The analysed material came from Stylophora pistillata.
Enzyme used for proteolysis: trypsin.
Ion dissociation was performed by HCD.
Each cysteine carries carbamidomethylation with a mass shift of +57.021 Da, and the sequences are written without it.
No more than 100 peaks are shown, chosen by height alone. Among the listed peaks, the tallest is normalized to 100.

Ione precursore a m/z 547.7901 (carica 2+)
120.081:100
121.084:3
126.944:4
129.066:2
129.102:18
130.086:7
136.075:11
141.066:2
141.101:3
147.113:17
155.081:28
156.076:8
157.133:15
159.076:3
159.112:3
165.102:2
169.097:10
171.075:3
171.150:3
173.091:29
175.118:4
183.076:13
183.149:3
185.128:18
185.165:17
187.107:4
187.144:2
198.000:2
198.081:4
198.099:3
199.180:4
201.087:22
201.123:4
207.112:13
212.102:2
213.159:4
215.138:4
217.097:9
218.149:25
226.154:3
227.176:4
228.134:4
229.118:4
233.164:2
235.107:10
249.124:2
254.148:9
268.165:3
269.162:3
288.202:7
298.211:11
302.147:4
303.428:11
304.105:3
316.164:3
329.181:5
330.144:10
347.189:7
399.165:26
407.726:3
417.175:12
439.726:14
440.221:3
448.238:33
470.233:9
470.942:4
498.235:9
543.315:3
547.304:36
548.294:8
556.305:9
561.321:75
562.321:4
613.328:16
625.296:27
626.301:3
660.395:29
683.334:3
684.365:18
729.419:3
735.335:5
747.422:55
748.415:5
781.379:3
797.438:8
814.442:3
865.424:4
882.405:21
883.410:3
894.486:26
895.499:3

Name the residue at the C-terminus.
It is lysine (K).

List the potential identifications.
EAFSVLTEAK
Chance of being right: 0.99
Close rivals: n/a

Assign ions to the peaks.
147.11	y1 +K
218.15	y2 +A
347.19	y3 +E
448.24	y4 +T
561.32	y5 +L
660.40	y6 +V
747.42	y7 +S
894.49	y8 +F
201.09	b2 +EA
129.10	y1-H2O
130.09	y1-NH3
201.12	y2-NH3
329.18	y3-H2O
543.32	y5-H2O
729.42	y7-H2O
183.08	b2-H2O
330.14	b3-H2O
417.18	b4-H2O
173.09	a2
159.11	internal-SV-CO
169.10	internal-SV-H2O
185.17	internal-VL-CO
187.11	internal-SV
187.14	internal-LT-CO
207.11	internal-FS-CO
213.16	internal-VL
215.14	internal-LT
217.10	internal-FS-H2O
235.11	internal-FS
120.08	imm. F
121.08	imm. F iso1
562.32	y5 iso1
Probable co-eluting peptide: AILLAGPPGTGK/2 at m/z 547.83, with b2 185.13, b3 298.21, y6 556.31, y7 613.33, y8 684.37